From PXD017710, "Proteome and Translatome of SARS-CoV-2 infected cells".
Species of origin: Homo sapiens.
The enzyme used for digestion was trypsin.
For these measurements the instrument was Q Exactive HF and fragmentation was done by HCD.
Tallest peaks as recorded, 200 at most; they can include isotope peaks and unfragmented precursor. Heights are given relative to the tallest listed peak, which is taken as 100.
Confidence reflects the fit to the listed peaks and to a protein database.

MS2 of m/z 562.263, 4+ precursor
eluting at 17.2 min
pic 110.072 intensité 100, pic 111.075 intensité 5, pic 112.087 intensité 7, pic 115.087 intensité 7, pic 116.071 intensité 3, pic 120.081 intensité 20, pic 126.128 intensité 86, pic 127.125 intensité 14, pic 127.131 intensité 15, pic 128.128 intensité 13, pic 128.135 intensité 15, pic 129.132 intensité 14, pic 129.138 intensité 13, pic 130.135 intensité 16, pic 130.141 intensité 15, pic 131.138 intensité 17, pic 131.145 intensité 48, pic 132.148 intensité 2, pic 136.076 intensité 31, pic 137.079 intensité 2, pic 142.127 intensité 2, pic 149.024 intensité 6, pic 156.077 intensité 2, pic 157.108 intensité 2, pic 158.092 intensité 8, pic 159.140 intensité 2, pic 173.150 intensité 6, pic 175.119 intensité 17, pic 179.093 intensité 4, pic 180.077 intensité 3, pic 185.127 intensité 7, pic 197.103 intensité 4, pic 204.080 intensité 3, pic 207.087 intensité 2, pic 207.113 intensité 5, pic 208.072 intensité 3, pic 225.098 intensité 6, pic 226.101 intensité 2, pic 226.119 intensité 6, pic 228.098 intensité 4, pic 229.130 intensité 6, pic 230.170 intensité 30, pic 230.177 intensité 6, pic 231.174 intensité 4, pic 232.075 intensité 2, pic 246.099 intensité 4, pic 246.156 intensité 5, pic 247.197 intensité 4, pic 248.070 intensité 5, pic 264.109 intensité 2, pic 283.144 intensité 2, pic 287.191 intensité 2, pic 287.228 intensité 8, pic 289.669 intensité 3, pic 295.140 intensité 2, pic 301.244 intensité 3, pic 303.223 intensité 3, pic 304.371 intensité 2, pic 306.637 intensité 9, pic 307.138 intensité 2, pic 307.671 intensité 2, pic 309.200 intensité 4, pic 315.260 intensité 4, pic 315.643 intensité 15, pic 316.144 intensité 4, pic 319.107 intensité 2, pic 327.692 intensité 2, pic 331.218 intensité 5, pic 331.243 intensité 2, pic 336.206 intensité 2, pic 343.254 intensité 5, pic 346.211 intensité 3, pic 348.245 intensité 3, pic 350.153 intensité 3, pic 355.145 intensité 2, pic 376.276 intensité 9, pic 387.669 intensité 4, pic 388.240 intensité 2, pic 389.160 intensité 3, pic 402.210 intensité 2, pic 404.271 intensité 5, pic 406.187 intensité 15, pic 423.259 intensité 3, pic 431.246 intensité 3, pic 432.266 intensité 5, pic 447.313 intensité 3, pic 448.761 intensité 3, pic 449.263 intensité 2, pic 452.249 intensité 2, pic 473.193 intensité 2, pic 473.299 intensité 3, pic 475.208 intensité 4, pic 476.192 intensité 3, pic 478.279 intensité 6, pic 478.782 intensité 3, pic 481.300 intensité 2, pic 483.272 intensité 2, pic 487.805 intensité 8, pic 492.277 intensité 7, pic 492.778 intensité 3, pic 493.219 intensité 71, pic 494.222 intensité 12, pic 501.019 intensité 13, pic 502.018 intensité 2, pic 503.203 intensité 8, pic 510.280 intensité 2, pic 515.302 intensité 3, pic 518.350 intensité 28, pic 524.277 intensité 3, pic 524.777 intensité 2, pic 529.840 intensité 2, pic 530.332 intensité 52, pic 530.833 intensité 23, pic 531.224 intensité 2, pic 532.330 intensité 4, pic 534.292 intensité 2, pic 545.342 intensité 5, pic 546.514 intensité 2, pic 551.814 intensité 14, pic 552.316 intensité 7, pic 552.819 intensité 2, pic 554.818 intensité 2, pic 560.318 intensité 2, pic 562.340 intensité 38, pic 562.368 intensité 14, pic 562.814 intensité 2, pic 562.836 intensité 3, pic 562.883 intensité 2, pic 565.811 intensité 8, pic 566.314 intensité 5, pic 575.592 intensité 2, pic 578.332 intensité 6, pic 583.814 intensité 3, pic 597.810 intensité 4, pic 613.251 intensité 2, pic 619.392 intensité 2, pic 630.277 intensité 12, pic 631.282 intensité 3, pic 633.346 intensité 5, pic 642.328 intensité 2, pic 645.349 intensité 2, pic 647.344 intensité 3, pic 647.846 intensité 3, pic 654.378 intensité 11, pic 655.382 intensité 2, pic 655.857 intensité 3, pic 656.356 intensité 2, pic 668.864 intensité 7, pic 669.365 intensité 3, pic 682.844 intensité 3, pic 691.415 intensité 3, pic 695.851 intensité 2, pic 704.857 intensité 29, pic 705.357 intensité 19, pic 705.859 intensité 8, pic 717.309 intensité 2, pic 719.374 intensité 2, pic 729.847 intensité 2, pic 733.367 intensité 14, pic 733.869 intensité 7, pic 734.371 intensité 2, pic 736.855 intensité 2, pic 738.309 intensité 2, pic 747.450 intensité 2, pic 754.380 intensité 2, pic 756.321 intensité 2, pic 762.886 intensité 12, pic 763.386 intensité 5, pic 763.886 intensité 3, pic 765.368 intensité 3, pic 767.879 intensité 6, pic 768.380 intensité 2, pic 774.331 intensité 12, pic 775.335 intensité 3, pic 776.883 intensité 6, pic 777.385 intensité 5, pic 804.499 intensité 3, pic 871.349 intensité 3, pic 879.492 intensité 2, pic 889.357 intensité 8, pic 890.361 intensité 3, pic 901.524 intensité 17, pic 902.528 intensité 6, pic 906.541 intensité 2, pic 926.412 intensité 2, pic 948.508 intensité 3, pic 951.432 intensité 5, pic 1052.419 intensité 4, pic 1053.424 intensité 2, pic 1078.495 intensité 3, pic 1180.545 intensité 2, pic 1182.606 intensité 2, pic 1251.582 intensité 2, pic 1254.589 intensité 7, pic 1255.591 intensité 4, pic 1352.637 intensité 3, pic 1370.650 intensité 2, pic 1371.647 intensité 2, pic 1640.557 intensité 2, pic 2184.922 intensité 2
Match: [TMT6plex]-TTM[Oxidation]RPQSFYDGSHSC[Carbamidomethyl]AR
ID confidence: 99%
Could also be: none
Mods: a TMT 6/10/11-plex tag on the N-terminus, oxidation on M3 and carbamidomethylation on C15
Theoretical neutral mass: 2245.0207 Da
Share of listed intensity explained: 53%
Cleavages seen: 13 of 16
Protein match: S-methyl-5'-thioadenosine phosphorylase (MTAP, Q13126)
Neutral mass: 2245.023 Da
Order not fixed by the main ion series: M3-R4, P5-S7
Fragment assignments: H immonium = 110.07, H immonium M+1 = 111.08, R-NH3 immonium = 112.09, F immonium = 120.08, reporter ion = 126.13, reporter ion = 127.13, reporter ion = 127.13, reporter ion = 128.13, reporter ion = 128.14, reporter ion = 129.13, reporter ion = 129.14, reporter ion = 130.14, reporter ion = 130.14, reporter ion = 131.14, reporter ion = 131.15, reporter ion M+1 = 132.15, Y immonium = 136.08, Y immonium M+1 = 137.08, y1-H2O = 157.11, y1-NH3 = 158.09, y1 = 175.12, internal-SH-CO = 197.10, internal-C[Carbamidomethyl]A-CO = 204.08, internal-SH-H2O = 207.09, internal-SH = 225.10, internal-SH M+1 = 226.10, internal-PQ = 226.12, y2-NH3 = 229.13, intact tag = 230.17, intact tag M+1 = 231.17, internal-C[Carbamidomethyl]A = 232.08, y2 = 246.16, internal-SC[Carbamidomethyl] = 248.07, a1 = 303.22, y5-H2O++ = 306.64, y5-H2O++ M+1 = 307.14, y5++ = 315.64, y5++ M+1 = 316.14, internal-SC[Carbamidomethyl]A = 319.11, b1 = 331.22, y6-H2O++ = 350.15, y7++ = 387.67, y3-NH3 = 389.16, a2 = 404.27, y3 = 406.19, b2 = 432.27, y4-H2O = 475.21, y4-NH3 = 476.19, y4 = 493.22, y4 M+1 = 494.22, b3-CH4SO = 515.30, b7++ = 524.28, b7++ M+1 = 524.78, b8++ = 597.81, y5-NH3 = 613.25, y5 = 630.28, y5 M+1 = 631.28, y6 = 717.31, b10++ = 736.86, internal-PQSFYD = 738.31, y13++ = 756.32, b11++ = 765.37, y7 = 774.33, y7 M+1 = 775.34, y8-H2O = 871.35, y8 = 889.36, y8 M+1 = 890.36, y9 = 1052.42, y9 M+1 = 1053.42